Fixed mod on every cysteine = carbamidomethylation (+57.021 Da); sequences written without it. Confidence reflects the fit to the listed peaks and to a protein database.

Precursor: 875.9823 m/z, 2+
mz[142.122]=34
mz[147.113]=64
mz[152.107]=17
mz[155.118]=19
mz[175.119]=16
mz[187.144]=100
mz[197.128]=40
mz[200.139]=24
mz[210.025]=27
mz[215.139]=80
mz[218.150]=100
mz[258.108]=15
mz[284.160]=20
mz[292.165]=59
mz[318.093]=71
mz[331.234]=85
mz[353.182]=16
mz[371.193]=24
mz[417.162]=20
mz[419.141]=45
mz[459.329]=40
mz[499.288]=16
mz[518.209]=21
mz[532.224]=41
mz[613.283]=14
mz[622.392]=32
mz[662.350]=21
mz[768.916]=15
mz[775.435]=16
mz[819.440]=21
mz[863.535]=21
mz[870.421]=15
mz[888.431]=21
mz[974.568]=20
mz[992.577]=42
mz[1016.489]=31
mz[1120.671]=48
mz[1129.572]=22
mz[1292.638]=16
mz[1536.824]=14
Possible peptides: {"LTSDDVKEQIYKLAK": "99%"}
Elemental formula: C78H131N19O26 | Precursor mass error: -0.7 ppm | Intensity explained: 86% | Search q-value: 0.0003 | Protein match: Small ribosomal subunit protein uS15 (RPS13, P62277) | Organism: Homo sapiens | Order not fixed by the main ion series: S3-D5
Explained peaks: a2 = 187.144, y2 = 218.150, y3 = 331.234, b2 = 215.139, int SDD = 318.093, y1 = 147.113, int YK = 292.165, y9 = 1120.671, int TSDD = 419.141, y8 = 992.577, b5 = 532.224, y4 = 459.329, b2-H2O = 197.128, y5 = 622.392, b9 = 1016.489, b7-H2O 2+ = 371.193, y2-H2O = 200.139, b10 = 1129.572, b8 = 888.431, y14 2+ = 819.440, y7 = 863.535, b3-H2O = 284.160, y8-H2O = 974.568, int SDDV = 417.162, int KEQI = 499.288, b11 = 1292.638, b8-H2O = 870.421, int EQ = 258.108, y13 2+ = 768.916, y13 = 1536.824, b6-H2O = 613.283

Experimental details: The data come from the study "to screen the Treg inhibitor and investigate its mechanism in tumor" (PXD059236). Sample from Homo sapiens. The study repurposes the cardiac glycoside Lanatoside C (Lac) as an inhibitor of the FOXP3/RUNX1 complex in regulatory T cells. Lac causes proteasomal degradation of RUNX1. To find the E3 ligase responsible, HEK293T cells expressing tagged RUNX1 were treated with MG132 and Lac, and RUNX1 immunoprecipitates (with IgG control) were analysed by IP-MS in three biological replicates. Sample details: strain: HEK293T expressing RUNX1-Clu-Myc; genotype: overexpression of RUNX1-Clu-Myc; treatment: MG132 then Lanatoside C; dose: MG132 5 µM; time: MG132 1 h, then Lanatoside C 6 h. Enzymatic digestion was performed using trypsin. Acquisition details: instrument Orbitrap Fusion Lumos, fragmentation HCD.